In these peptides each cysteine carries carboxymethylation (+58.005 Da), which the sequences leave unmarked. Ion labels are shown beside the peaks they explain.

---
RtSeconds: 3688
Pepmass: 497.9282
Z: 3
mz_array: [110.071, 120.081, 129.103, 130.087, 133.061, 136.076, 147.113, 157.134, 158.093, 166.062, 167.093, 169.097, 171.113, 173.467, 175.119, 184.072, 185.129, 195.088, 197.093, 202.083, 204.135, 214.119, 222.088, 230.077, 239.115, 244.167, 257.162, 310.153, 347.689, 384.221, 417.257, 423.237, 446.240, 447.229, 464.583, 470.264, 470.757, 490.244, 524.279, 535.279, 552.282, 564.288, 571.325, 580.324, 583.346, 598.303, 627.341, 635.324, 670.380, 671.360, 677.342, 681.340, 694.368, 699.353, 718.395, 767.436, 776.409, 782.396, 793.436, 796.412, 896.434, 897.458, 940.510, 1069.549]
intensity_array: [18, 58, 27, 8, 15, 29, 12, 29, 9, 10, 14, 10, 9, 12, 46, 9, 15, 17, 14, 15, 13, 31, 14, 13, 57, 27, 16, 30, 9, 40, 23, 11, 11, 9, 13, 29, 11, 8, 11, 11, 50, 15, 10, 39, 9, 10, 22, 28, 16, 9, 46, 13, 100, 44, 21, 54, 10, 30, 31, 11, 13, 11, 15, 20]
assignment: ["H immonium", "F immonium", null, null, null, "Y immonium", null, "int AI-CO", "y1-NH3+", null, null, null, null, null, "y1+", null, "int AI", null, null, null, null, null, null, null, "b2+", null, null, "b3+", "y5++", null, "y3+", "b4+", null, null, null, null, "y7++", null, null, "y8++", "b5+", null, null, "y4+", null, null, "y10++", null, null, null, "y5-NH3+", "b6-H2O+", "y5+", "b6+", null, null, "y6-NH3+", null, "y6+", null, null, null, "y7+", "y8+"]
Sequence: THAIEFVNYNKR, confident, 99%
Molecular formula: C67H102N20O19 | Monoisotopic mass: 1490.7630 Da | Share of listed intensity explained: 54% | Bond coverage: 9 of 11 | Protein: 1-phosphatidylinositol 4,5-bisphosphate phosphodiesterase beta-4 (PLCB4, Q15147) | Protein positions: 606-617 | Taxon: Homo sapiens | Neutral mass: 1490.763 Da | Order taken from the database: T1-H2, N10-K11
Probable second peptide in the scan: VNFAM[+15.9949]NVGK (2+), giving 147.113 (y1+), 204.135 (y2+), 214.119 (b2+), 564.288 (y5+), 635.324 (y6+), 782.396 (y7+), 896.434 (y8+)

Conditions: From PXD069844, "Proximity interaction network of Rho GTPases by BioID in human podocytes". Species of origin: Homo sapiens. Experimental condition: material: immortalized podocytes, streptavidin pulldown; treatment: BioID bait Rac1; genotype: wild type. Protein cleavage by trypsin. For these measurements the instrument was Orbitrap Fusion.